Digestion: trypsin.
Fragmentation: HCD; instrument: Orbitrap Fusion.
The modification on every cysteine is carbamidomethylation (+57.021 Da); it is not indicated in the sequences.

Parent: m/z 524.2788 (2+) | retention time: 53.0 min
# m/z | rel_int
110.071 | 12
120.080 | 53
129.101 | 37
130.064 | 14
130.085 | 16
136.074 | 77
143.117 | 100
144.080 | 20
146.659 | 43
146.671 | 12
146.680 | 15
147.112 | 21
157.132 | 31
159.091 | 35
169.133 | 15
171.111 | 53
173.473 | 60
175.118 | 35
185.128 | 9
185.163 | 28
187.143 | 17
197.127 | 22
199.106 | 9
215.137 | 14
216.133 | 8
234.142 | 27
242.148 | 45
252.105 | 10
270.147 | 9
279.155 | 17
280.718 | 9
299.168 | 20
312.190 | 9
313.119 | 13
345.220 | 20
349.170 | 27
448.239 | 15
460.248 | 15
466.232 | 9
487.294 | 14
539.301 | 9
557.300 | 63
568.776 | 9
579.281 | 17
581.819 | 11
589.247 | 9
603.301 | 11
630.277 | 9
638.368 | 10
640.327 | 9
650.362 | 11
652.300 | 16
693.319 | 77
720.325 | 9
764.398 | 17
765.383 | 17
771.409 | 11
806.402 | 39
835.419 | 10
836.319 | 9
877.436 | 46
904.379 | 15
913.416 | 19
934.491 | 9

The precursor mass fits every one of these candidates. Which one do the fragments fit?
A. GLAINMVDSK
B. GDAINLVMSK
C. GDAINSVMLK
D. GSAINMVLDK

A; GLAINMVDSK.

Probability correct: 0.99
Ion assignments: 143.12 is a2; 693.32 is y6; 171.11 is b2; 877.44 is y8; 242.15 is b3; 806.40 is y7; 129.10 is y1-H2O; 349.17 is y3; 234.14 is y2; 147.11 is y1; 299.17 is int AIN; 579.28 is y5; 130.09 is y1-NH3; 448.24 is y4; 216.13 is y2-H2O